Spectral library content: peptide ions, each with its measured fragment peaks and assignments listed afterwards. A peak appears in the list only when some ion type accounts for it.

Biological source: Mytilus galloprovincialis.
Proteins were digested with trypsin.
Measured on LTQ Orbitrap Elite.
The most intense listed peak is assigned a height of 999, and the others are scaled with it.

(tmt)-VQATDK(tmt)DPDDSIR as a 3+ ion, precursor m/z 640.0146
101.071 32 imm Q
158.092 41 y1-NH3
175.119 284 y1
230.170 597 tag ion
271.177 33 y2-NH3
288.204 47 y2
301.244 139 a1
328.114 66 int(DPD)
329.238 131 b1
375.235 334 y3
415.147 38 int(PDDS)
429.302 25 a2
457.297 98 b2
490.262 308 y4
500.342 24 a3
528.333 69 b3
588.263 25 y5-NH3
605.286 27 y5
685.317 44 y6-NH3
689.365 29 int(TDK(tmt)D)
702.342 999 y6
744.411 167 b5
1174.632 36 y8
1216.695 227 b7
1271.644 32 y9-H2O
1543.805 91 b10
Certainty: 99%

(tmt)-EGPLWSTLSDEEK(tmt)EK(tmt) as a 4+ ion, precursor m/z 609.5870
159.092 881 imm W
230.171 667 tag ion
359.214 118 b1
376.276 325 y1
416.234 533 b2
505.321 121 y2
513.285 113 b3
598.376 655 a4
626.370 999 b4
661.864 168 y7^2
784.454 119 a5
812.439 114 b5
982.515 85 b7-H2O
Certainty: 99%

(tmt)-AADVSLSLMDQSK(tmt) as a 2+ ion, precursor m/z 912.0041
230.170 999 tag ion
273.212 103 a1
301.207 249 b1
344.249 48 a2
372.244 167 b2
376.276 230 y1
463.307 134 y2
487.271 855 b3
558.346 38 a4
574.336 72 y3-NH3
586.338 178 b4
591.366 197 y3
655.360 71 b5-H2O
673.372 259 b5
706.388 114 y4
786.454 205 b6
837.427 75 y5
855.474 84 b7-H2O
873.486 258 b7
1037.539 92 y7
Certainty: 99%

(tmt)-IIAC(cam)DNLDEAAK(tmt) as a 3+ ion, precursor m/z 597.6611
102.054 82 imm E
133.043 91 imm C(cam)
230.170 999 tag ion
315.259 128 a1
343.253 175 b1
376.275 285 y1
447.309 251 y2
456.335 244 b2
518.348 208 y3
527.373 350 b3
687.403 184 b4
802.428 324 b5
916.473 231 b6
Certainty: 99%

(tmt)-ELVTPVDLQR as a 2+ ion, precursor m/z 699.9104
158.092 99 y1-NH3
169.133 145 int(PV-CO)
175.119 716 y1
197.128 69 int(PV)
201.123 146 int(VT)
230.170 797 tag ion
242.150 78 int(LQ)
286.151 237 y2-NH3
298.176 51 int(VTP)
303.178 119 y2
312.156 616 int(PVD)
331.217 397 a1
359.213 814 b1
397.245 52 int(VTPV)
413.203 119 int(TPVD)
416.261 999 y3
425.239 92 int(PVDL)
444.301 153 a2
472.296 718 b2
543.370 140 a3
553.297 88 int(PVDLQ)
571.365 629 b3
654.401 218 b4-H2O
672.413 731 b4
710.382 167 y6-NH3
727.409 336 y6
828.452 146 y7
927.526 224 y8
983.562 328 b7
1040.614 259 y9
1398.809 183 p
Certainty: 99%

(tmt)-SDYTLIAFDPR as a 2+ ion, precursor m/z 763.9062
112.087 17 imm R-NH3
120.081 21 imm F
136.075 14 imm Y
158.092 34 y1-NH3
175.119 339 y1
230.170 129 tag ion
254.162 38 y2-H2O
255.145 149 y2-NH3
272.172 999 y2
289.208 16 a1
317.202 14 b1
432.229 193 b2
567.298 32 a3
595.293 121 b3
668.343 59 a4
678.331 31 b4-H2O
696.340 206 b4
781.428 60 a5
791.414 27 b5-H2O
809.424 155 b5
922.510 54 b6
1255.634 25 b9
Certainty: 99%